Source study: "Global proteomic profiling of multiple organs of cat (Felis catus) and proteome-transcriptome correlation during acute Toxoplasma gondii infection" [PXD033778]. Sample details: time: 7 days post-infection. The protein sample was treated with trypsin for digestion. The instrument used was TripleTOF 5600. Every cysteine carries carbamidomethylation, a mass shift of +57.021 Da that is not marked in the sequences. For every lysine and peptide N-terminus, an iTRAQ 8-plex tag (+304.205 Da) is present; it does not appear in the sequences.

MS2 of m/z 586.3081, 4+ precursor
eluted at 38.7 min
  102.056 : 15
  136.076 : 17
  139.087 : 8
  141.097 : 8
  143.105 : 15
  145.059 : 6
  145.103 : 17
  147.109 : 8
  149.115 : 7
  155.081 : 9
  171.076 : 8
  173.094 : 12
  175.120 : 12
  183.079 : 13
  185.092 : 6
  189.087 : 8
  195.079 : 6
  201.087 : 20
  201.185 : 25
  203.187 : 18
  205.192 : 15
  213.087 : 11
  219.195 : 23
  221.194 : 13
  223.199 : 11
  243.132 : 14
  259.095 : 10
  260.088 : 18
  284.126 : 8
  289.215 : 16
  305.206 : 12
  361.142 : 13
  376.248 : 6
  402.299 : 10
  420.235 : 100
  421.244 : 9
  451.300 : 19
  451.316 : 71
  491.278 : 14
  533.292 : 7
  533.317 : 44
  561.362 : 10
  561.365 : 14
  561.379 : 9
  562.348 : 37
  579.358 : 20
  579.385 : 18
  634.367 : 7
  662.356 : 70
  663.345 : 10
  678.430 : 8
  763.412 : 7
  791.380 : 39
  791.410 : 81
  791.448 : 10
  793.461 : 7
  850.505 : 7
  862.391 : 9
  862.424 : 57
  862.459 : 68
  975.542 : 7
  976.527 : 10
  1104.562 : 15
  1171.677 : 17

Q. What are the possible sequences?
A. DIEEAIEAETSGDVQK 0.99

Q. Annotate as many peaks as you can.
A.
102.056 imm. E
145.059 SG internal
171.076 TS-18 internal
189.087 TS internal
201.087 EA internal
243.132 IE internal
260.088 SGD internal
420.235 b1
451.316 y1
533.317 b2
561.362 y2-18
562.348 y2-17
579.385 y2
634.367 a3
662.356 b3
763.412 a4
791.410 b4
793.461 y4
850.505 y5
862.459 b5
975.542 b6
1104.562 b7

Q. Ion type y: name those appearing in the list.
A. y1, y2, y4 and y5.

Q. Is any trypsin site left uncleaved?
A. No missed sites.

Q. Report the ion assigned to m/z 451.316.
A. m/z 451.316 represents y1, namely the last residue (K), charge 1+.

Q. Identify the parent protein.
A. Annexin (ANXA13, A0ABI7YC11), residues 260 to 275.